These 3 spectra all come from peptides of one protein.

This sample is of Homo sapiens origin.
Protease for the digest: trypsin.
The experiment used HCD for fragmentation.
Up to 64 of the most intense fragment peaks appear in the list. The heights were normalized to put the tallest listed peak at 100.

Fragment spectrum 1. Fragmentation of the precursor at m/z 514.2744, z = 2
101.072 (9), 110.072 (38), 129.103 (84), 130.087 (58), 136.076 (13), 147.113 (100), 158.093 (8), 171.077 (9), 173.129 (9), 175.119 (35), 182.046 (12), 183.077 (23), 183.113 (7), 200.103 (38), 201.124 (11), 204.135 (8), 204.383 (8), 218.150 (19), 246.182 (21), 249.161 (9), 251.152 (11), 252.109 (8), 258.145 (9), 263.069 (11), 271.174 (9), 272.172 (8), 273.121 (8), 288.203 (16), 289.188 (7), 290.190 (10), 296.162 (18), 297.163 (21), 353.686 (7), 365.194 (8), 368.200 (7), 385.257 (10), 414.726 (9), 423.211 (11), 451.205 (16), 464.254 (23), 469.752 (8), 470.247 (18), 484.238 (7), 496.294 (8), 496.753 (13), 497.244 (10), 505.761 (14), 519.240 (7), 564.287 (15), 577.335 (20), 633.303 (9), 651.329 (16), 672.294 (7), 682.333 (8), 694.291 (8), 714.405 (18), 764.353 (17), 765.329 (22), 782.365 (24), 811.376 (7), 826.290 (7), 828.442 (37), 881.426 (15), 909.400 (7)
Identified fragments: 101.072 -> imm. Q | 110.072 -> imm. H | 129.103 -> y1-H2O | 130.087 -> y1-NH3 | 147.113 -> y1 | 173.129 -> internal-IS-CO | 183.077 -> b2-NH3 | 183.113 -> internal-IS-H2O | 200.103 -> b2 | 201.124 -> internal-IS | 246.182 -> y2 | 251.152 -> internal-HI | 252.109 -> internal-NH | 365.194 -> internal-NHI | 414.726 -> y7^2+ | 423.211 -> a4 | 451.205 -> b4 | 464.254 -> y4 | 469.752 -> y8-H2O^2+ | 470.247 -> y8-NH3^2+ | 505.761 -> precursor-NH3^2+ | 564.287 -> b5 | 577.335 -> y5 | 633.303 -> b6-H2O | 651.329 -> b6 | 714.405 -> y6 | 764.353 -> b7-H2O | 765.329 -> b7-NH3 | 782.365 -> b7 | 828.442 -> y7 | 881.426 -> b8
Peptide candidates:
* AQNHISMVK (0.99)

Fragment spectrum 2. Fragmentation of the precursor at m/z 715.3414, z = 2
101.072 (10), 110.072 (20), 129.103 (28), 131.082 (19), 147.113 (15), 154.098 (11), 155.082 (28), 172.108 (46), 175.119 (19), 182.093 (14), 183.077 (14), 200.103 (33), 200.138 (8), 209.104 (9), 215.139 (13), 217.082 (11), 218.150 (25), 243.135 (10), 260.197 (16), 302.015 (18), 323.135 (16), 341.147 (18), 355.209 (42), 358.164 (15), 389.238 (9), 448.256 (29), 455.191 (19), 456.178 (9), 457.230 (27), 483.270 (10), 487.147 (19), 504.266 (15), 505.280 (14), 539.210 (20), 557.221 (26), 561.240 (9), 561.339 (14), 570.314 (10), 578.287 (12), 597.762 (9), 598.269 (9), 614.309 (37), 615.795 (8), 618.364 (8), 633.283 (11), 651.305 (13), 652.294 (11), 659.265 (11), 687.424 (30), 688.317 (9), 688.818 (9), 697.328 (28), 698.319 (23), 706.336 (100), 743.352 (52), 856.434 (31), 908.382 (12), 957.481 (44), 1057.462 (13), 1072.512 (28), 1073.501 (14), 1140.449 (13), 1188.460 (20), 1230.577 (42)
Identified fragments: 101.072 -> a1 | 110.072 -> imm. H | 129.103 -> y1-H2O | 147.113 -> y1 | 172.108 -> a2 | 182.093 -> b2-H2O | 183.077 -> b2-NH3 | 200.103 -> b2 | 200.138 -> y2-H2O | 209.104 -> internal-HA | 215.139 -> internal-TL | 217.082 -> internal-TD | 218.150 -> y2 | 243.135 -> internal-LE | 341.147 -> b4-NH3 | 355.209 -> y3 | 455.191 -> b5-H2O | 456.178 -> b5-NH3 | 483.270 -> y4 | 557.221 -> b6-NH3 | 597.762 -> b11-H2O^2+ | 598.269 -> b11-H2O^2+ iso1 | 614.309 -> y5 | 615.795 -> y11^2+ | 633.283 -> b12-H2O^2+ | 651.305 -> y12^2+ | 706.336 -> precursor-H2O^2+ | 743.352 -> y6 | 856.434 -> y7 | 957.481 -> y8 | 1057.462 -> b10-H2O | 1072.512 -> y9 | 1230.577 -> y11
Peptide candidates:
* QAGTDTLEMQHAK (0.99)

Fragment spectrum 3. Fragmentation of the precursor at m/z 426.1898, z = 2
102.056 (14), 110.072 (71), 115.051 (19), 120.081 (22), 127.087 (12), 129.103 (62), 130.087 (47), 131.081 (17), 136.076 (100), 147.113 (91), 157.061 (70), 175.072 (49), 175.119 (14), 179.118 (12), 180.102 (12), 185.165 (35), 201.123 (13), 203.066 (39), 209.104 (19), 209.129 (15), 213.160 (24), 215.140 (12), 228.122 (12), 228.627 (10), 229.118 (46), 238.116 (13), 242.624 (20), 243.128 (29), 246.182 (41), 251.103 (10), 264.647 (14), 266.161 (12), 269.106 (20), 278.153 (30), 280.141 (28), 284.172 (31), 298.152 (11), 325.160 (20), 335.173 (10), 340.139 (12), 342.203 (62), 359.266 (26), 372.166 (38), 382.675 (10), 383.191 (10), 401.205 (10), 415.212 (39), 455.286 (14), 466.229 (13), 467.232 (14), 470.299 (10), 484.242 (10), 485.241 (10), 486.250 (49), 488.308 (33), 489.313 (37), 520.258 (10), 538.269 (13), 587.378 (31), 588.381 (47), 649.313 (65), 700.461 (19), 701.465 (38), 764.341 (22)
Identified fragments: 110.072 -> imm. H | 129.103 -> y1-H2O | 130.087 -> y1-NH3 | 136.076 -> imm. Y | 147.113 -> y1 | 175.072 -> a2 | 203.066 -> b2 | 278.153 -> y2 | 325.160 -> y5^2+ | 372.166 -> internal-YAH | 382.675 -> y6^2+ | 415.212 -> y3 | 486.250 -> y4 | 649.313 -> y5 | 764.341 -> y6
Peptide candidates:
* SDYAHMK (0.99)

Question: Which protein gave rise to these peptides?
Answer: Nebulette (NEBL, O76041).

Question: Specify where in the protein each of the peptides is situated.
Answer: SDYAHMK (137-143), QAGTDTLEMQHAK (463-475), AQNHISMVK (776-784).

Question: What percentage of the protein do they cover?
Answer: The peptides include 29 of the 1014 residues of the protein (3%).